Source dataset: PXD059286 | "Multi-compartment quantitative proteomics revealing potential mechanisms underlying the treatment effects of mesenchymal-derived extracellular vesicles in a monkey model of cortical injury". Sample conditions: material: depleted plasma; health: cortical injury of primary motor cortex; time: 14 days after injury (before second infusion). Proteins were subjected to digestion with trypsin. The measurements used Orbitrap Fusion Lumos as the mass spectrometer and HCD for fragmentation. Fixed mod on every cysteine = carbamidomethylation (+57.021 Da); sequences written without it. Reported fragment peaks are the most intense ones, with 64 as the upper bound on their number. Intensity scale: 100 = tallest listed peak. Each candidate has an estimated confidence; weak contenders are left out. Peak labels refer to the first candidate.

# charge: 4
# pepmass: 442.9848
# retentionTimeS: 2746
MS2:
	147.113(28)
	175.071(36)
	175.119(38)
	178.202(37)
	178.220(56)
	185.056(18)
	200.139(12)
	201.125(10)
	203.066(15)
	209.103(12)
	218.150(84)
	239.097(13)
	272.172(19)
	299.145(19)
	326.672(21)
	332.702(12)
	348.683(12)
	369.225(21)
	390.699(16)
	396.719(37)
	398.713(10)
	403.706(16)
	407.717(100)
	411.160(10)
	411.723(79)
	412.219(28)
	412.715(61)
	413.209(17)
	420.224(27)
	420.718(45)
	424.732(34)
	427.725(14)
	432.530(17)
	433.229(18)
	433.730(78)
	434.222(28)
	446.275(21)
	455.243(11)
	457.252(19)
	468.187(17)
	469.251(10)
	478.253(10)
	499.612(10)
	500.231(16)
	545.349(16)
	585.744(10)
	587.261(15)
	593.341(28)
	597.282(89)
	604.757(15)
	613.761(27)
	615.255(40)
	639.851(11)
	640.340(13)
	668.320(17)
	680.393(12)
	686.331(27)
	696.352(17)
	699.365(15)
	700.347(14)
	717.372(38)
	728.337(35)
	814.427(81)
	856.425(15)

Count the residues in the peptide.
The peptide is 16 residues long.

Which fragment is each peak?
y1 147.11, y2 218.15, y6 717.37, y7 814.43, y7²⁺ 407.72, y8²⁺ 457.25, b2 203.07, b4 411.16, b5 468.19, b6 615.26, b7 728.34, b8 856.43, b9²⁺ 478.25, y2-H2O 200.14, y2-NH3 201.13, y6-H2O 699.37, y6-NH3 700.35, y7-H2O²⁺ 398.71, b2-H2O 185.06, b9-H2O²⁺ 469.25, a2 175.07, a6 587.26, int. GFLK 446.28, int. HGFL 455.24, int. PRMD 500.23, int. PPRMD 597.28, int. PPRMDA 668.32

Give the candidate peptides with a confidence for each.
DSAHGFLKVPPRMDAK (99%)

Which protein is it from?
Serotransferrin (TF, F7DHR8), residues 316 to 331; number of other genes with the same peptide: 1.

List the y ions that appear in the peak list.
y1, y2, y6, y7 and y8.

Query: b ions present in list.
b2, b4, b5, b6, b7, b8 and b9.